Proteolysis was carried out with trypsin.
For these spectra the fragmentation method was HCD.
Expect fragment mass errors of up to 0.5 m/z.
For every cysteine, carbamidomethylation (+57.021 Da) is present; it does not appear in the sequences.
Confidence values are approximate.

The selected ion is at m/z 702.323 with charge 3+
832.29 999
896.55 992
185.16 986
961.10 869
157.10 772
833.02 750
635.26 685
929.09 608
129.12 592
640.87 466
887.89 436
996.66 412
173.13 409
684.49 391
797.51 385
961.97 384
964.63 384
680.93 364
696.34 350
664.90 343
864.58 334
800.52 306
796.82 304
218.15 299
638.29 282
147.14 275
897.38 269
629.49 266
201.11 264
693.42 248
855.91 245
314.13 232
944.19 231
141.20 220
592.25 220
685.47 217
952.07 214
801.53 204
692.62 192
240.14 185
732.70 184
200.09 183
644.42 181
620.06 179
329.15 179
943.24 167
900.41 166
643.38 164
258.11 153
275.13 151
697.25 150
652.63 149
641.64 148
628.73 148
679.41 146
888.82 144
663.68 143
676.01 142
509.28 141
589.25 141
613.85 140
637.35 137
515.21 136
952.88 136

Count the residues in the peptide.
The peptide has 17 residues.

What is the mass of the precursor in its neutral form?
Evaluating 3 × (m/z − 1.00728) gives 2103.947 Da.

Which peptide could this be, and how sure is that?
LAEQAERYDEM[Dioxidation]VESM[Oxidation]KK (fairly high, 90%)

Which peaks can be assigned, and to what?
y13^2 at 832.29 | y14^2 at 896.55 | b2 at 185.16 | y15^2 at 961.10 | a2 at 157.10 | y1-18 at 129.12 | y16^2 at 996.66 | precursor-18^3 at 696.34 | y16^3 at 664.90 | y12^2 at 796.82 | y5 at 638.29 | y1 at 147.14 | b3 at 314.13 | y11^2 at 732.70 | y7 at 900.41 | y2-17 at 258.11 | y2 at 275.13 | b11-18^2 at 676.01 | y4 at 509.28 | y8^2 at 515.21

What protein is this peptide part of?
14-3-3 protein epsilon (Ywhae, P62259), residues 13 to 29.